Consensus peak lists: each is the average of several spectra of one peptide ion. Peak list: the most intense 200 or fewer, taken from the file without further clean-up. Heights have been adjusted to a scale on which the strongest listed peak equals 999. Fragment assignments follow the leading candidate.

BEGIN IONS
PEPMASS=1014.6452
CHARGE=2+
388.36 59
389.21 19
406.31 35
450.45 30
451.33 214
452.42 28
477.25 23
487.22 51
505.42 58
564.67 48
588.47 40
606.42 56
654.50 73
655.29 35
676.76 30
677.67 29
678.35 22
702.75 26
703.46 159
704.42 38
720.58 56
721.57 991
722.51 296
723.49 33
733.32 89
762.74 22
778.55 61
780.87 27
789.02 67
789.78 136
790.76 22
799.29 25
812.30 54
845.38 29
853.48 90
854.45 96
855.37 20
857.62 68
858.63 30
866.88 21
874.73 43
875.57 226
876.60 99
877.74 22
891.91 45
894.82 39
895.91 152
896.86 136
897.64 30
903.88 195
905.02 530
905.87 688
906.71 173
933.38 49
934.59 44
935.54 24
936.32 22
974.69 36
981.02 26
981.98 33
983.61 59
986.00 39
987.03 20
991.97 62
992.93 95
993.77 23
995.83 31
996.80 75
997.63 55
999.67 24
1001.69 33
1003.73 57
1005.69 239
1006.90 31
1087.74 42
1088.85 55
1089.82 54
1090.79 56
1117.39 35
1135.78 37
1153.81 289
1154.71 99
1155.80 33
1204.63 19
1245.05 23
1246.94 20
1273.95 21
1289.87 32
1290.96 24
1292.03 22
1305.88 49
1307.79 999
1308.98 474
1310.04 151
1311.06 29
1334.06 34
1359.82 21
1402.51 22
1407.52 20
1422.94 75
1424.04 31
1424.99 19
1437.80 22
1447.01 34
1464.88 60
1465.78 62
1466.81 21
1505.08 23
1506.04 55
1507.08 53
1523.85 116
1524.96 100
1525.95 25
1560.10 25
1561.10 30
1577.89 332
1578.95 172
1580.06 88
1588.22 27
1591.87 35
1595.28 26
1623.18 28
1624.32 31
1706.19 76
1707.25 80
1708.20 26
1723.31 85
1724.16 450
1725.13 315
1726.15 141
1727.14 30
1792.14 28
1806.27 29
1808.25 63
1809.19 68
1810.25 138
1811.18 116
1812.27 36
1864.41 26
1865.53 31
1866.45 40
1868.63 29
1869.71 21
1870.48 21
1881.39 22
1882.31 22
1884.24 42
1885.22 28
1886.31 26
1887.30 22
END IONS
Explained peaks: 1307.79 (y6) | 721.57 (b4) | 1308.98 (y6 13C) | 1577.89 (b9) | 722.51 (b4 13C) | 1153.81 (b5) | 1005.69 (precursor-H2O^2) | 875.57 (y5) | 451.33 (y1) | 1578.95 (b9 13C) | 703.46 (b4-H2O) | 789.78 (b9^2) | 1523.85 (y8) | 1524.96 (y8 13C) | 876.60 (y5 13C) | 1154.71 (b5 13C) | 1422.94 (y7) | 857.62 (y5-H2O) | 1465.78 (b8 13C) | 778.55 (y4) | 1464.88 (b8) | 505.42 (b2) | 606.42 (b3) | 487.22 (b2-H2O) | 588.47 (b3-H2O) | 704.42 (b4-H2O 13C) | 406.31 (b1) | 1289.87 (y6-H2O) | 1424.04 (y7 13C) | 452.42 (y1 13C) | 477.25 (a2)
Top candidate: [+304.2054]-TVTDK[+304.2054]PTLIK[+304.2054] (prob. 99%)
Mods: an iTRAQ 8-plex tag on the N-terminus, an iTRAQ 8-plex tag on K5 and an iTRAQ 8-plex tag on K10
Elemental formula: C71[13C]21H162N21[15N]3O25
Share of listed intensity explained: 44%
Cleavages seen: 8 of 9
Organism: Arabidopsis thaliana
Order not shown by the fragments: T7-L8

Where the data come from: The sample under study is from Arabidopsis thaliana. Fragmentation type: CID. Expect fragment mass errors of up to 0.5 m/z.